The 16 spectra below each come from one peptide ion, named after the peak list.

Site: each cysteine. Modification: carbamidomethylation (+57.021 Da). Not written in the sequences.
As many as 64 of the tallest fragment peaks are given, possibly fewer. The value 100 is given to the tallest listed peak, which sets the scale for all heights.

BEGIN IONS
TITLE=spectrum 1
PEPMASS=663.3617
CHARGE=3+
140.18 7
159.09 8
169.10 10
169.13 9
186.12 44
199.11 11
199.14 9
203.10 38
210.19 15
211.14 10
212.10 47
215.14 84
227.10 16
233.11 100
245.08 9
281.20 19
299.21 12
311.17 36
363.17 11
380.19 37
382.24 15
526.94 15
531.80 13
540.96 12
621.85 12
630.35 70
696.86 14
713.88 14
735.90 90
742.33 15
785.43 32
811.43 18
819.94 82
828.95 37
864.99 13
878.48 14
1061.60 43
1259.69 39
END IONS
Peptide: GKLTGMAFRVPTPNVSVVD
Match confidence: 0.90
Fragment ions: 233.11 -> y2; 735.90 -> b14²⁺; 215.14 -> internal LT; 819.94 -> b16-H2O²⁺; 630.35 -> b12²⁺; 212.10 -> internal PN; 186.12 -> b2; 1061.60 -> b10; 1259.69 -> b12; 828.95 -> b16²⁺; 311.17 -> internal PNV; 785.43 -> b15²⁺; 281.20 -> b3-H2O; 382.24 -> b4-H2O; 878.48 -> b17²⁺; 299.21 -> b3; 199.11 -> internal PT; 169.10 -> b2-NH3; 199.14 -> internal VV

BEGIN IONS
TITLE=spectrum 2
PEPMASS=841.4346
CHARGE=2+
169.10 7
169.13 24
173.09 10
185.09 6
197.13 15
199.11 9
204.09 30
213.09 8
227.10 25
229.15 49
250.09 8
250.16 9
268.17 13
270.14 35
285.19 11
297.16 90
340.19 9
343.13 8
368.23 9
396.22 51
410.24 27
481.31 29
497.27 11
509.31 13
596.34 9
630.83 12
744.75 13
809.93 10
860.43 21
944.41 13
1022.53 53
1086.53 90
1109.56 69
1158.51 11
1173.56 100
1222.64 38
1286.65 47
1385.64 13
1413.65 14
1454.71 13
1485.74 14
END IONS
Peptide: VPAQISPEGRAAM(+15.99)EPI
Match confidence: 0.90
Fragment ions: 1173.56 -> y11; 1086.53 -> y10; 297.16 -> internal PAQ; 1109.56 -> y11-CH4SO; 1022.53 -> y10-CH4SO; 396.22 -> b4; 229.15 -> y2; 1286.65 -> y12; 1222.64 -> y12-CH4SO; 481.31 -> a5; 410.24 -> internal PAQI; 227.10 -> internal PE; 169.13 -> a2; 860.43 -> y8; 197.13 -> b2; 1485.74 -> y14; 509.31 -> b5; 268.17 -> b3; 497.27 -> internal PAQIS; 340.19 -> y3-H2O; 368.23 -> a4; 596.34 -> b6; 199.11 -> internal PE-CO; 250.16 -> b3-H2O; 169.10 -> internal PA; 185.09 -> internal SP

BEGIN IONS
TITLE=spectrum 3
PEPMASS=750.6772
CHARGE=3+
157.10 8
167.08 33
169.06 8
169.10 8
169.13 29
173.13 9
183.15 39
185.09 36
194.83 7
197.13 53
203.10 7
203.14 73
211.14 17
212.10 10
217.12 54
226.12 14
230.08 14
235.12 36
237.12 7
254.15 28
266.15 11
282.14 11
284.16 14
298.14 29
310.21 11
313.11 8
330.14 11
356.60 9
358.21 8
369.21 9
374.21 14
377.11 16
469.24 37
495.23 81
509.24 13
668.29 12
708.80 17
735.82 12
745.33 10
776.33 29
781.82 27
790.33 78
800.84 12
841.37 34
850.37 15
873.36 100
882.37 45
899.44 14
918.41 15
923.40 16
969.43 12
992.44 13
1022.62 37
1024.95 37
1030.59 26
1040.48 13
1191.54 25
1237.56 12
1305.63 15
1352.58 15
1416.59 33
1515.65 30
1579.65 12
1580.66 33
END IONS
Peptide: DNM(+15.99)YKRSNEFDYPSVGQLA
Match confidence: 0.90
Fragment ions: 873.36 -> b14-H2O²⁺; 790.33 -> b12²⁺; 203.14 -> y2; 882.37 -> b14²⁺; 469.24 -> internal PSVGQ; 1416.59 -> b11; 1515.65 -> b12-CH4SO; 781.82 -> b12-NH3²⁺; 708.80 -> b11²⁺; 377.11 -> b3; 1352.58 -> b11-CH4SO; 284.16 -> internal PSV; 230.08 -> b2; 1579.65 -> b12; 1237.56 -> b10-CH4SO; 266.15 -> internal PSV-H2O; 313.11 -> b3-CH4SO

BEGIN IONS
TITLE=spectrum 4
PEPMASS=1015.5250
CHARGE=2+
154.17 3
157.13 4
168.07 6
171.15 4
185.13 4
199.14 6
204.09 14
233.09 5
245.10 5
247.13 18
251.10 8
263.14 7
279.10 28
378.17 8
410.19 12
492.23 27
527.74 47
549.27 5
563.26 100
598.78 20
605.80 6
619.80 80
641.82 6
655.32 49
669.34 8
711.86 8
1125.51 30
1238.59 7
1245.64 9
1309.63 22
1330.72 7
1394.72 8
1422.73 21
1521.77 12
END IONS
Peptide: LAPM(+15.99)YYRGAQAAIVVYDI
Match confidence: 0.90
Fragment ions: 619.80 -> b11²⁺; 655.32 -> b12²⁺; 1309.63 -> b12; 1422.73 -> b13; 247.13 -> y2; 410.19 -> y3; 1245.64 -> b12-CH4SO; 1394.72 -> a13; 711.86 -> b13²⁺; 378.17 -> internal VYD; 1238.59 -> b11; 185.13 -> b2; 157.13 -> a2

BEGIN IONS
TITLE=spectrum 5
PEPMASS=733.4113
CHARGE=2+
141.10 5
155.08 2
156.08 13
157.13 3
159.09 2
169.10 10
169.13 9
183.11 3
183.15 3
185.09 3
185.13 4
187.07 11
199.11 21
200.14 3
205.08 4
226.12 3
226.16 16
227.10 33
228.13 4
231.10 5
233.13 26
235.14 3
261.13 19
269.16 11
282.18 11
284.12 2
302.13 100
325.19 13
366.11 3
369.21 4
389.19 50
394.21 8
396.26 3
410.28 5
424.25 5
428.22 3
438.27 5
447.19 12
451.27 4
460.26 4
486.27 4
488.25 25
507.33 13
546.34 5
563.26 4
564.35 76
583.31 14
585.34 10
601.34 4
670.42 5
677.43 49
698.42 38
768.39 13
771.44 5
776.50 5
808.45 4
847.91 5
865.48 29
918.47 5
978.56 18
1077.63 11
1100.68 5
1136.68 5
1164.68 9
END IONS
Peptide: M(+15.99)LQVLGPKPALPEG
Match confidence: 0.99
Fragment ions: 302.13 -> y3; 389.19 -> b3; 227.10 -> internal PE; 865.48 -> y9; 233.13 -> a2; 488.25 -> b4; 199.11 -> internal PE-CO; 261.13 -> b2; 978.56 -> y10; 226.16 -> internal PK; 583.31 -> y6; 507.33 -> internal PKPAL; 325.19 -> b3-CH4SO; 282.18 -> internal PAL; 1077.63 -> y11; 187.07 -> y2-H2O; 169.10 -> internal PA; 1164.68 -> b11; 424.25 -> b4-CH4SO; 141.10 -> internal PA-CO; 1100.68 -> b11-CH4SO; 1136.68 -> a11; 410.28 -> internal KPAL; 808.45 -> y8; 460.26 -> a4; 205.08 -> y2; 601.34 -> b5; 228.13 -> internal QV; 185.13 -> internal AL; 200.14 -> internal QV-CO; 157.13 -> internal AL-CO; 396.26 -> internal LGPK; 284.12 -> y3-H2O; 155.08 -> internal GP

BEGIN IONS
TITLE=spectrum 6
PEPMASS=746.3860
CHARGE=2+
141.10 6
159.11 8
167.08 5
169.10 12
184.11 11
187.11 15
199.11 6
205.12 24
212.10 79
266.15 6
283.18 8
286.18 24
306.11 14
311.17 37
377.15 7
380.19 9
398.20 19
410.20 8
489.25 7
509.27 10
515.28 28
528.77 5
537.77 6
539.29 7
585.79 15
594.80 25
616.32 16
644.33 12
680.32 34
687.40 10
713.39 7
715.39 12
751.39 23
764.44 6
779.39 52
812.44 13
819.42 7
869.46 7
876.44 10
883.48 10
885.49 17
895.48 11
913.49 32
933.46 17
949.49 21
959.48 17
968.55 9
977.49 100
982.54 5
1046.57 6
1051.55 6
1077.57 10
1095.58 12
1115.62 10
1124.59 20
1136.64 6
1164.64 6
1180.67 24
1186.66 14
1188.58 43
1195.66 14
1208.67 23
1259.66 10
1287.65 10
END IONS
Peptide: TGM(+15.99)AFRVPTPNVSV
Match confidence: 0.99
Fragment ions: 977.49 -> b9; 212.10 -> internal PN; 779.39 -> b7; 1188.58 -> b11; 311.17 -> internal PNV; 680.32 -> b6; 913.49 -> b9-CH4SO; 515.28 -> y5; 594.80 -> b11²⁺; 286.18 -> y3-H2O; 205.12 -> y2; 751.39 -> a7; 949.49 -> a9; 1124.59 -> b11-CH4SO; 398.20 -> internal PNVS; 959.48 -> b9-H2O; 616.32 -> b6-CH4SO; 585.79 -> b11-H2O²⁺; 187.11 -> y2-H2O; 306.11 -> b3; 1186.66 -> y11; 812.44 -> y8; 644.33 -> b12²⁺; 715.39 -> b7-CH4SO; 184.11 -> internal PN-CO; 1287.65 -> b12; 509.27 -> internal PTPNV; 1259.66 -> a12; 1115.62 -> y10; 876.44 -> b8; 968.55 -> y9; 410.20 -> internal PTPN; 489.25 -> b9²⁺; 713.39 -> y7; 377.15 -> b4; 199.11 -> internal PT; 537.77 -> b10²⁺; 528.77 -> b10-H2O²⁺

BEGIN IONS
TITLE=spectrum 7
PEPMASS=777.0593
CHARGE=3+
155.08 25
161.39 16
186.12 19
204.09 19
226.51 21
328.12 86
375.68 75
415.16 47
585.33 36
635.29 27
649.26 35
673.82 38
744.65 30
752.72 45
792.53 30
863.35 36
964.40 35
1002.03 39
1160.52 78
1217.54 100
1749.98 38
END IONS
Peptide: KDEGKLLEAKGPVTDVAYSHDG
Match confidence: 0.90
Fragment ions: 1217.54 -> y12; 328.12 -> y3; 1160.52 -> y11; 415.16 -> y4; 863.35 -> y8; 585.33 -> b11²⁺; 649.26 -> y6; 964.40 -> y9; 155.08 -> internal GP; 186.12 -> internal GK

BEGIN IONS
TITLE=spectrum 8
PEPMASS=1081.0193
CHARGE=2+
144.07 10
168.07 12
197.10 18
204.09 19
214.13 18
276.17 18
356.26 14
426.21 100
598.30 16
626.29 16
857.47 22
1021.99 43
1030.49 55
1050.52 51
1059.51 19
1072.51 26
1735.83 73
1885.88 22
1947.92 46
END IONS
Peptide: GRPDAEYWNSQPEILERT
Match confidence: 0.90
Fragment ions: 426.21 -> b4; 1735.83 -> y14; 1947.92 -> y16; 1072.51 -> precursor-NH3²⁺; 857.47 -> y7; 1885.88 -> b16; 276.17 -> y2; 197.10 -> b2-NH3; 214.13 -> b2; 626.29 -> b6; 598.30 -> a6

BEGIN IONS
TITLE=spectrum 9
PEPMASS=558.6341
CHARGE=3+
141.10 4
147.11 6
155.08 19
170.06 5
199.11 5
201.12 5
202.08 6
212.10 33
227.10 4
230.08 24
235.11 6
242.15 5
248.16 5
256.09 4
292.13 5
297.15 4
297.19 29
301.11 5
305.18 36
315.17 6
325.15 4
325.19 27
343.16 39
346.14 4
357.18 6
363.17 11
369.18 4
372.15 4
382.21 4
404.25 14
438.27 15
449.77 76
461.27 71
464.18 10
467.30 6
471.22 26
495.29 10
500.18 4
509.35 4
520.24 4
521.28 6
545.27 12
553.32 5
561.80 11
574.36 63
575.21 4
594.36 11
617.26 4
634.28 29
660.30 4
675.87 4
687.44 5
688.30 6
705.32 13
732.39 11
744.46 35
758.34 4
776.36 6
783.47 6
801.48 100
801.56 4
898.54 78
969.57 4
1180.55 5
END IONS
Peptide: NDLQYAAPGGLIGVGTK
Match confidence: 0.99
Fragment ions: 801.48 -> y9; 898.54 -> y10; 449.77 -> y10²⁺; 461.27 -> y5; 574.36 -> y6; 343.16 -> b3; 305.18 -> y3; 744.46 -> y8; 212.10 -> internal PGG; 634.28 -> b5; 325.19 -> internal PGGL; 471.22 -> b4; 230.08 -> b2; 155.08 -> internal PG; 438.27 -> internal PGGLI; 404.25 -> y4; 705.32 -> b6; 363.17 -> internal QYA; 495.29 -> internal PGGLIG; 315.17 -> a3; 147.11 -> y1; 202.08 -> a2; 357.18 -> internal DLQ; 688.30 -> b6-NH3; 235.11 -> internal YA; 776.36 -> b7; 783.47 -> y9-H2O; 248.16 -> y2; 242.15 -> internal LQ; 687.44 -> y7; 292.13 -> internal QY; 969.57 -> y11; 520.24 -> internal DLQY; 758.34 -> b7-H2O; 617.26 -> b5-NH3; 325.15 -> b3-H2O; 297.15 -> internal AAPG

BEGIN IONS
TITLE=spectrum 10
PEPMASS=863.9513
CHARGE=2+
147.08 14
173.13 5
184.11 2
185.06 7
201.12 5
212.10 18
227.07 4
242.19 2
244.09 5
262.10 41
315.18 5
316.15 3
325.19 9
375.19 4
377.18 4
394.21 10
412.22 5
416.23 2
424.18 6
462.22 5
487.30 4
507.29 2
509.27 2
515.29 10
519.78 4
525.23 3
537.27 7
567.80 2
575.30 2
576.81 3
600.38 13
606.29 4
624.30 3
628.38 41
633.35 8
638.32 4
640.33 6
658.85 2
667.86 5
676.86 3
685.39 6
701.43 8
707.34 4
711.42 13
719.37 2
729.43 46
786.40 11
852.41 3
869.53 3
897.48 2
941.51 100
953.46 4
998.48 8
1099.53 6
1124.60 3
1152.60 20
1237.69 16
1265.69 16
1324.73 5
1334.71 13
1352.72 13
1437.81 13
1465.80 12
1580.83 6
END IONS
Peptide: SARTVITPDPNLSIDQ
Match confidence: 0.99
Fragment ions: 941.51 -> b9; 729.43 -> b7; 262.10 -> y2; 628.38 -> b6; 1152.60 -> b11; 212.10 -> internal PN; 1237.69 -> a12; 1265.69 -> b12; 147.08 -> y1; 1352.72 -> b13; 1437.81 -> a14; 600.38 -> a6; 711.42 -> b7-H2O; 1334.71 -> b13-H2O; 1465.80 -> b14; 786.40 -> y7; 515.29 -> b5; 325.19 -> internal PNL; 998.48 -> y9; 633.35 -> b12²⁺; 701.43 -> a7; 537.27 -> internal PDPNL; 1099.53 -> y10; 1580.83 -> b15; 640.33 -> internal PNLSID; 424.18 -> internal PDPN; 244.09 -> y2-H2O; 462.22 -> y4; 667.86 -> b13-H2O²⁺; 412.22 -> internal PNLS; 173.13 -> internal TV-CO; 201.12 -> internal TV; 315.18 -> b3; 1324.73 -> a13; 487.30 -> a5; 375.19 -> y3; 519.78 -> b10²⁺; 576.81 -> b11²⁺; 1124.60 -> a11; 676.86 -> b13²⁺; 316.15 -> internal SID; 624.30 -> internal PDPNLS; 567.80 -> b11-H2O²⁺; 184.11 -> internal PN-CO; 416.23 -> b4; 575.30 -> y5

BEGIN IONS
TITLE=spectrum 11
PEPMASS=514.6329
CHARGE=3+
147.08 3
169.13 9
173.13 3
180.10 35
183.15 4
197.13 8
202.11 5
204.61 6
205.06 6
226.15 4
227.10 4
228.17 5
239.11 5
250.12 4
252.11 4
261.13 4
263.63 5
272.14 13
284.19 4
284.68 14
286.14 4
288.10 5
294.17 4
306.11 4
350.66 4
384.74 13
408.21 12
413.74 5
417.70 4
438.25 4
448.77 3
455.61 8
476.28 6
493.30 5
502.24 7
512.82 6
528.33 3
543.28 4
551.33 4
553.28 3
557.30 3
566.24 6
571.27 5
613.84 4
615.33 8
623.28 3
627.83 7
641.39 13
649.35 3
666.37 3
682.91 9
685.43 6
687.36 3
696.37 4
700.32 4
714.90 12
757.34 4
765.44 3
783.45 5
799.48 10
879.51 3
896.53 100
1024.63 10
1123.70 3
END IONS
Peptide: IM(+15.99)GTVKPNANRIVL
Match confidence: 0.99
Fragment ions: 896.53 -> y8; 641.39 -> y12²⁺; 714.90 -> y13²⁺; 799.48 -> y7; 1024.63 -> y9; 682.91 -> y13-CH4SO²⁺; 197.13 -> b2-CH4SO; 685.43 -> y6; 512.82 -> y9²⁺; 288.10 -> internal M(+15.99)GT-H2O; 493.30 -> precursor-CH4SO³⁺; 261.13 -> b2; 306.11 -> internal M(+15.99)GT; 448.77 -> y8²⁺; 666.37 -> internal PNANRI; 553.28 -> internal PNANR; 1123.70 -> y10; 879.51 -> y8-NH3

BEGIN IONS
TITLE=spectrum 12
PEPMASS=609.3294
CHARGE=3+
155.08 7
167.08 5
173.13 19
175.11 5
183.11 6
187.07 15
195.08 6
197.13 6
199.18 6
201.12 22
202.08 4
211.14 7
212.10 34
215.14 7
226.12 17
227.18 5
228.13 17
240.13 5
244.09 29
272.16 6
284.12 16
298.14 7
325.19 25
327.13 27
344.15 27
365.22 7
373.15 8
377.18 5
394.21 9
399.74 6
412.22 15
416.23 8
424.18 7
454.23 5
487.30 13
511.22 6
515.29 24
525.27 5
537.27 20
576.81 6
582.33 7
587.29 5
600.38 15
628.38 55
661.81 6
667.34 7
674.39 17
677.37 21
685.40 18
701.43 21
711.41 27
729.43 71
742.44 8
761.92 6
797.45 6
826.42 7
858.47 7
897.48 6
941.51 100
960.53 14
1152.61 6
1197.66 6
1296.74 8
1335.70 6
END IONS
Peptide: SARTVITPDPNLSIDQV
Match confidence: 0.90
Fragment ions: 941.51 -> b9; 729.43 -> b7; 628.38 -> b6; 327.13 -> internal DPN; 344.15 -> y3-NH3; 711.41 -> b7-H2O; 325.19 -> internal PNL; 515.29 -> b5; 701.43 -> a7; 537.27 -> internal PDPNL; 228.13 -> y2-H2O; 600.38 -> a6; 412.22 -> internal PNLS; 487.30 -> a5; 416.23 -> b4; 424.18 -> internal PDPN; 365.22 -> b7²⁺; 576.81 -> b11²⁺; 1335.70 -> b13-NH3; 1152.61 -> b11

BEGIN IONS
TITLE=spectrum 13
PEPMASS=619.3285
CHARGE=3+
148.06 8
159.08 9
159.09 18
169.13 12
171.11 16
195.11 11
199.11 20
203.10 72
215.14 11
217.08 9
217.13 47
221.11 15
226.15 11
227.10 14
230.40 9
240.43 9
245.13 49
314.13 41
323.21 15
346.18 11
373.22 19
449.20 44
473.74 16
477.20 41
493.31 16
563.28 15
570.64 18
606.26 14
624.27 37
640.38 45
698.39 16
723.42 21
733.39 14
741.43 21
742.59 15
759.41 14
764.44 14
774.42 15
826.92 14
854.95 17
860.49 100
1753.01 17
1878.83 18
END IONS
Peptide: FPTDYPFKPPKVAFTT
Match confidence: 0.90
Fragment ions: 860.49 -> y8; 203.10 -> y2-H2O; 245.13 -> b2; 217.13 -> a2; 640.38 -> internal PPKVAF; 477.20 -> internal PTDY; 314.13 -> internal PTD; 624.27 -> b5; 373.22 -> internal PFK; 854.95 -> y15²⁺; 493.31 -> internal PPKVA; 698.39 -> y12²⁺; 221.11 -> y2; 323.21 -> internal KPP; 606.26 -> b5-H2O; 346.18 -> b3

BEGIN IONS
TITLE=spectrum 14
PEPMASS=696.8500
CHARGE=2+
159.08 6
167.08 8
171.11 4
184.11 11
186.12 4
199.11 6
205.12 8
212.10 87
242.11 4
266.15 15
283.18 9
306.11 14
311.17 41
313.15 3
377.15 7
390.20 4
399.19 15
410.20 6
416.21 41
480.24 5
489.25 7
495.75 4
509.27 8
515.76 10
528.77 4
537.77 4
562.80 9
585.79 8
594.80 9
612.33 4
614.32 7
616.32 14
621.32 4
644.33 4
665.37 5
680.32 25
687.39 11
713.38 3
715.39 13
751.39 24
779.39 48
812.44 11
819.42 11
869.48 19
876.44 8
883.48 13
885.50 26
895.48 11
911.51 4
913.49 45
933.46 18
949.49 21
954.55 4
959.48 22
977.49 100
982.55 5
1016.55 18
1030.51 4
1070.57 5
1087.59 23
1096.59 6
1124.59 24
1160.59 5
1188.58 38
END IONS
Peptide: TGM(+15.99)AFRVPTPNVS
Match confidence: 0.99
Fragment ions: 977.49 -> b9; 212.10 -> internal PN; 779.39 -> b7; 913.49 -> b9-CH4SO; 416.21 -> y4; 311.17 -> internal PNV; 1188.58 -> b11; 680.32 -> b6; 1124.59 -> b11-CH4SO; 751.39 -> a7; 1087.59 -> y10; 959.48 -> b9-H2O; 949.49 -> a9; 1016.55 -> y9; 399.19 -> y4-NH3; 616.32 -> b6-CH4SO; 306.11 -> b3; 715.39 -> b7-CH4SO; 184.11 -> internal PN-CO; 812.44 -> b8-CH4SO; 594.80 -> b11²⁺; 585.79 -> b11-H2O²⁺; 509.27 -> internal PTPNV; 205.12 -> y2; 876.44 -> b8; 614.32 -> y6; 489.25 -> b9²⁺; 377.15 -> b4; 410.20 -> internal PTPN; 159.08 -> b2; 199.11 -> internal PT; 480.24 -> b9-H2O²⁺; 1160.59 -> a11; 1070.57 -> y10-NH3; 644.33 -> b12²⁺; 528.77 -> b10-H2O²⁺; 242.11 -> b3-CH4SO; 390.20 -> b7²⁺; 537.77 -> b10²⁺; 171.11 -> internal PT-CO; 313.15 -> b4-CH4SO; 713.38 -> y7

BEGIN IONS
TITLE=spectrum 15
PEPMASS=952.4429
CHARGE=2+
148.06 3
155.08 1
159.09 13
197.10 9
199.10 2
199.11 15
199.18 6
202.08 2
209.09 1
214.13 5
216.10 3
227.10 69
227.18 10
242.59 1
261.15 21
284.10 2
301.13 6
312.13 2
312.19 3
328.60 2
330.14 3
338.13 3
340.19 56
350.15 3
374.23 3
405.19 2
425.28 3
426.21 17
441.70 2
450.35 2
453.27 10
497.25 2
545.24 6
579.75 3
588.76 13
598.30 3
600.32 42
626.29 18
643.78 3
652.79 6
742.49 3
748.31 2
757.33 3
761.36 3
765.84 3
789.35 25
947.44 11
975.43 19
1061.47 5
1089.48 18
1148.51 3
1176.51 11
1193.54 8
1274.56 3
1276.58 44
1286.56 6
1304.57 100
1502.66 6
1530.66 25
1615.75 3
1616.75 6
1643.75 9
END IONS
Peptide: GRPDAEYWNSQPEILE
Match confidence: 0.99
Fragment ions: 1304.57 -> b11; 227.10 -> internal PE; 340.19 -> internal PEI; 1276.58 -> a11; 600.32 -> y5; 789.35 -> b7; 1530.66 -> b13; 261.15 -> y2; 975.43 -> b8; 626.29 -> b6; 1089.48 -> b9; 426.21 -> b4; 199.11 -> internal PE-CO; 159.09 -> imm W; 588.76 -> b10²⁺; 1176.51 -> b10; 947.44 -> a8; 453.27 -> internal PEIL; 227.18 -> internal IL; 197.10 -> b2-NH3; 1643.75 -> b14; 1286.56 -> b11-H2O; 545.24 -> b9²⁺; 652.79 -> b11²⁺; 301.13 -> internal WN; 199.18 -> internal IL-CO; 214.13 -> b2; 579.75 -> b10-H2O²⁺; 374.23 -> y3; 148.06 -> y1; 761.36 -> a7; 216.10 -> internal SQ; 643.78 -> b11-H2O²⁺; 757.33 -> b13-NH3²⁺; 330.14 -> internal NSQ; 598.30 -> a6; 1148.51 -> a10; 1615.75 -> a14; 765.84 -> b13²⁺; 350.15 -> internal YW; 202.08 -> internal NS; 497.25 -> b5; 312.13 -> internal NSQ-H2O; 209.09 -> internal PE-H2O

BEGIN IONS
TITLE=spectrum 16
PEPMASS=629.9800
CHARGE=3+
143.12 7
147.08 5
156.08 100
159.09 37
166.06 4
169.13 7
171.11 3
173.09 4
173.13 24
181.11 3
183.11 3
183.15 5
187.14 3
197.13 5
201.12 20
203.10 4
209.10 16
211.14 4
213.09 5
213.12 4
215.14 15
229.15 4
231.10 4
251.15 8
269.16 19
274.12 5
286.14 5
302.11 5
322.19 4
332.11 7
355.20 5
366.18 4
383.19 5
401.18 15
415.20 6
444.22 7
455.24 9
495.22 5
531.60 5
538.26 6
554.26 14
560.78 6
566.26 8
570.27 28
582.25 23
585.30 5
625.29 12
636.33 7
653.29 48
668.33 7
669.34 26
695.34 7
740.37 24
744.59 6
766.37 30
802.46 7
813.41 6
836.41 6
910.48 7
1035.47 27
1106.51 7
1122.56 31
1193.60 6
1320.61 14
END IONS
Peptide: ISEDLHAPDGLAVDWIH
Match confidence: 0.98
Fragment ions: 156.08 -> y1; 159.09 -> imm W; 1122.56 -> y10; 766.37 -> b7; 570.27 -> y4; 1035.47 -> b10; 669.34 -> y5; 740.37 -> y6; 173.13 -> a2; 201.12 -> b2; 269.16 -> y2; 209.10 -> internal HA; 401.18 -> internal VDW; 455.24 -> y3; 251.15 -> y2-H2O; 143.12 -> internal GL-CO; 910.48 -> y8; 332.11 -> internal SED; 1193.60 -> y11; 415.20 -> internal DWI; 495.22 -> internal EDLH; 302.11 -> internal DW; 383.19 -> internal PDGL; 274.12 -> internal DW-CO; 213.09 -> internal PD; 286.14 -> internal DGL; 322.19 -> internal LHA; 366.18 -> internal DLH; 181.11 -> internal HA-CO; 171.11 -> internal GL; 183.11 -> b2-H2O

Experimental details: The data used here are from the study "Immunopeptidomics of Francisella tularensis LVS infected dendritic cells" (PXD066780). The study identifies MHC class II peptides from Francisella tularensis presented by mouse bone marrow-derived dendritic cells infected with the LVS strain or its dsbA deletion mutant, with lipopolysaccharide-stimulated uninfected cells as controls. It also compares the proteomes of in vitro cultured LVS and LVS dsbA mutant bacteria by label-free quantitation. The samples were not digested with a protease. What were the spectra measured on? Q Exactive.